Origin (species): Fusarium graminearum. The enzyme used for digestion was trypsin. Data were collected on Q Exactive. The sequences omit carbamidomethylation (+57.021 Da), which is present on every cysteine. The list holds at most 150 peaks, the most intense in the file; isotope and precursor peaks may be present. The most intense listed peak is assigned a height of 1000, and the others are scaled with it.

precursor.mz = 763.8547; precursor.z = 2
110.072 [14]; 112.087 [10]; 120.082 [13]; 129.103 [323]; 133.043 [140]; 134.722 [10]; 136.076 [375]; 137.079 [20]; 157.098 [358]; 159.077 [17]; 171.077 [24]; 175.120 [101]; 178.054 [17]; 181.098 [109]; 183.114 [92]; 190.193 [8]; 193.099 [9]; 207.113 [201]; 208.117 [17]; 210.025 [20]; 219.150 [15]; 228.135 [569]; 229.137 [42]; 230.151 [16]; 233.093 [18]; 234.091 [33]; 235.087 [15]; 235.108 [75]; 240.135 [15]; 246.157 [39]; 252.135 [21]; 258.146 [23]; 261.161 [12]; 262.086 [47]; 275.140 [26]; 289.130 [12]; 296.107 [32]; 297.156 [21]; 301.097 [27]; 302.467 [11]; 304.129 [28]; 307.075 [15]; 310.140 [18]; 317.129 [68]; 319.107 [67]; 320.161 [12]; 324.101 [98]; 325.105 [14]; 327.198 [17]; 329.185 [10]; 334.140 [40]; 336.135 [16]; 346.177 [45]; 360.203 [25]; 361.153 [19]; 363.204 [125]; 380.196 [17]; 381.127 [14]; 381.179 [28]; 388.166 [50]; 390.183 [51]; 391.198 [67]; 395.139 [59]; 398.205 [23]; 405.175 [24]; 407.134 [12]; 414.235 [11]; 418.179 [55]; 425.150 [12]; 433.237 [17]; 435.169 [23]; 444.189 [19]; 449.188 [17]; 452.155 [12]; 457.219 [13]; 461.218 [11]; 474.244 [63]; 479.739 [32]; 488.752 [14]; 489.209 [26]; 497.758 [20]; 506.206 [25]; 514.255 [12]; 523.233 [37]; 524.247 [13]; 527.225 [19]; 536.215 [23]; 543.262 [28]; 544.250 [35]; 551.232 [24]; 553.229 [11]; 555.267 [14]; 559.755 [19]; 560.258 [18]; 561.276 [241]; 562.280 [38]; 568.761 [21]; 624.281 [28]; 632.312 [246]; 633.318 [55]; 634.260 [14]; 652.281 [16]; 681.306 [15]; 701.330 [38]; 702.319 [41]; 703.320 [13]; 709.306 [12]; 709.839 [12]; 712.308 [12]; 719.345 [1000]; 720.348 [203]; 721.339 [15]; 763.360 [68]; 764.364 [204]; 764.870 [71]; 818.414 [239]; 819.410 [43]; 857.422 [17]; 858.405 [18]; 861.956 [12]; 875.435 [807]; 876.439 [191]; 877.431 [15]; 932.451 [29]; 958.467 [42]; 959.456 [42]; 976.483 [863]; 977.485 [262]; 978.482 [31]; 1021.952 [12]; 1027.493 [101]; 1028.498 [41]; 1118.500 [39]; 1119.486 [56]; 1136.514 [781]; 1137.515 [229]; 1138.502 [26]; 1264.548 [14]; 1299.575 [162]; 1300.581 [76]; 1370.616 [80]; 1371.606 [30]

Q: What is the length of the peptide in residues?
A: Length: 15 residues.

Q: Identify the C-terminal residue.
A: R, arginine.

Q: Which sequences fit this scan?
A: GVAYCTGVSASNNAR (firm, 99%)

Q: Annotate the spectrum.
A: 112.09 is immonium R-NH3, 129.10 is a2, 133.04 is immonium C(cam), 136.08 is immonium Y, 137.08 is immonium Y iso1, 157.10 is b2, 159.08 is internal-TG, 175.12 is y1, 207.11 is internal-AY-CO, 208.12 is internal-AY-CO iso1, 228.14 is b3, 229.14 is b3 iso1, 234.09 is internal-CT-CO, 235.11 is internal-AY, 240.14 is internal-TGV-H2O, 246.16 is y2, 258.15 is internal-TGV, 262.09 is internal-CT, 296.11 is internal-YC-CO, 301.10 is internal-CTG-H2O, 319.11 is internal-CTG, 324.10 is internal-YC, 325.11 is internal-YC iso1, 360.20 is y3, 363.20 is a4, 391.20 is b4, 395.14 is internal-AYC, 418.18 is internal-CTGV, 425.15 is internal-YCT, 457.22 is y4-NH3, 474.24 is y4, 479.74 is y10-H2O²⁺, 523.23 is a5, 543.26 is y5-H2O, 544.25 is y5-NH3, 551.23 is b5, 559.76 is y11-H2O²⁺, 560.26 is y11-H2O²⁺ iso1, 561.28 is y5, 562.28 is y5 iso1, 568.76 is y11²⁺, 624.28 is a6, 632.31 is y6, 633.32 is y6 iso1, 652.28 is b6, 681.31 is a7, 701.33 is y7-H2O, 702.32 is y7-NH3, 703.32 is y7-NH3 iso1, 709.31 is b7, 719.35 is y7, 720.35 is y7 iso1, 818.41 is y8, 819.41 is y8 iso1, 857.42 is y9-H2O, 858.41 is y9-NH3, 875.44 is y9, 876.44 is y9 iso1, 958.47 is y10-H2O, 959.46 is y10-NH3, 976.48 is y10, 977.49 is y10 iso1, 978.48 is y10 iso2, 1118.50 is y11-H2O, 1119.49 is y11-NH3, 1136.51 is y11, 1137.52 is y11 iso1, 1299.58 is y12, 1300.58 is y12 iso1, 1370.62 is y13

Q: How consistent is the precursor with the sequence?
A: Taking 763.8544 as the calculated m/z, the error equals +0.3 ppm.

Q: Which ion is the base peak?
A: The peak at m/z 719.345 is the ion y7, which here means the last 7 residues (SASNNAR), charge 1+.

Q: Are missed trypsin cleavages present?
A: None present.

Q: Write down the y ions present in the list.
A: y1, y2, y3, y4, y5, y6, y7, y8, y9, y10, y11, y12 and y13.